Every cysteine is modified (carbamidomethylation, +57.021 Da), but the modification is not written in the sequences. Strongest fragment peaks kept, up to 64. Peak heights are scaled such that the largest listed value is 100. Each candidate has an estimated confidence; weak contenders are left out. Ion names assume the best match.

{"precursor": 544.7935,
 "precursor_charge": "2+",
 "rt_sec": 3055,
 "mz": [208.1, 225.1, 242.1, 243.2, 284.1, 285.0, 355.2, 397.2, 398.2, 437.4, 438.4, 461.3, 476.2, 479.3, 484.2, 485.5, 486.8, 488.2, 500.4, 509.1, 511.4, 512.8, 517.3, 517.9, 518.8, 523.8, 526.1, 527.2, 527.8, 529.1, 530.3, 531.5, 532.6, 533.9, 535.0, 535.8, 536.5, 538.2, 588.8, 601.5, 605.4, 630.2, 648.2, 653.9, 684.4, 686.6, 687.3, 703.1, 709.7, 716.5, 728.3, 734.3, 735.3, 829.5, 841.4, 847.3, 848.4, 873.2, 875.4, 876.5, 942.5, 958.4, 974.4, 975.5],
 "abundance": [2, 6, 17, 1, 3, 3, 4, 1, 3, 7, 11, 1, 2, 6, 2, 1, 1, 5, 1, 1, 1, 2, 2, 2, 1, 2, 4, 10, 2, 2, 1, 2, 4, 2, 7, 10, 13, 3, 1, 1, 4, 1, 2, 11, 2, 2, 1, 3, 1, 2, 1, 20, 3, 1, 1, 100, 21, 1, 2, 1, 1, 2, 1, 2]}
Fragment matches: 847.3 -> y7, 848.4 -> y7 M+1, 734.3 -> y6, 242.1 -> b2, 536.5 -> precursor-NH3++, 535.8 -> precursor-H2O++, 225.1 -> b2-NH3, 479.3 -> y8-H2O++, 488.2 -> y8++, 605.4 -> y5, 355.2 -> b3, 735.3 -> y6 M+1, 975.5 -> y8, 958.4 -> y8-NH3, 716.5 -> y6-H2O
Best match: IQLEEDITK
Est. probability: 0.50
Close rivals: IQLEEDLTK, probability 0.50
Neutral mass: 1087.572 Da

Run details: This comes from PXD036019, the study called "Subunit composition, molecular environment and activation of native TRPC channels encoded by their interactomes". Organisms in this study: Mus musculus and Rattus norvegicus. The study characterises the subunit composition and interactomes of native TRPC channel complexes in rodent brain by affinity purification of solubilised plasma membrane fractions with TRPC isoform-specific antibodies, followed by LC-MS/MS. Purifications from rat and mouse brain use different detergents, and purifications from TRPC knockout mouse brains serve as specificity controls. Recorded for this sample: material: brain plasma membrane-enriched fraction; extract: solubilised in ComplexioLyte CL-91. The proteins had been digested by trypsin. The technique used to fragment the peptides was CID. Low-resolution MS/MS; allow 0.5 m/z on fragment masses.